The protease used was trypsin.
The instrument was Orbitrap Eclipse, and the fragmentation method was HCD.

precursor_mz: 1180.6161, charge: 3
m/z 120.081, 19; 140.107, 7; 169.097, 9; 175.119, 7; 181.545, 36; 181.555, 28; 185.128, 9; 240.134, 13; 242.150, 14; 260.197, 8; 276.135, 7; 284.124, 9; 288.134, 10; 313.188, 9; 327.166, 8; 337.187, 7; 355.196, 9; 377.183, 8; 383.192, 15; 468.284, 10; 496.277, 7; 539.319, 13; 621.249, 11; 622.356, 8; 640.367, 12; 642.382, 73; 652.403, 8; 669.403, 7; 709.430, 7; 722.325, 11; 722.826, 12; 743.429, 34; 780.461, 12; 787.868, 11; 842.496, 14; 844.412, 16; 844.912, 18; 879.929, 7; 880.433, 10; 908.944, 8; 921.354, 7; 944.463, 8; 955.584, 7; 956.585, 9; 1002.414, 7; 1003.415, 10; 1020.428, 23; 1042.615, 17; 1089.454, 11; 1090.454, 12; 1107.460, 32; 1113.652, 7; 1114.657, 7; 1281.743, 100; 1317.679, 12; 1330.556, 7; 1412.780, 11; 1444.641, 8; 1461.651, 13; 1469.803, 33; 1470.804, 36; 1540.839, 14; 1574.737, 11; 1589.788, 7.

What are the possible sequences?
#1 ASFAN(deam)EDGQVSPGSLLLAGAIAGMPAASLVTPADVIK	95%

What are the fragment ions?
[(120.081, "immonium F"), (169.097, "internal PA"), (185.128, "internal LA"), (240.134, "internal PAA"), (242.150, "internal LAG"), (260.197, "y2"), (284.124, "internal PAD"), (288.134, "b3-H2O"), (313.188, "internal LAGA"), (327.166, "internal PAAS"), (355.196, "internal PGSL"), (377.183, "b4"), (383.192, "internal PADV"), (468.284, "internal PGSLL"), (496.277, "internal PADVI"), (539.319, "internal PAASLV"), (621.249, "b6"), (642.382, "y6"), (743.429, "y7"), (842.496, "y8"), (921.354, "b9"), (955.584, "y9"), (956.585, "y9 isotope"), (1002.414, "b10-H2O"), (1020.428, "b10"), (1042.615, "y10"), (1089.454, "b11-H2O"), (1090.454, "b11-H2O isotope"), (1107.460, "b11"), (1113.652, "y11"), (1114.657, "y11 isotope"), (1281.743, "y13"), (1330.556, "b14-H2O"), (1412.780, "y14"), (1461.651, "b15"), (1469.803, "y15"), (1470.804, "y15 isotope"), (1540.839, "y16"), (1574.737, "b16")]

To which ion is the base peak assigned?
m/z 1281.743 corresponds to y13, i.e. the last 13 residues (PAASLVTPADVIK), charge 1+.

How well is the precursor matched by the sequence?
Error +1.0 ppm vs. calculated m/z 1180.6149.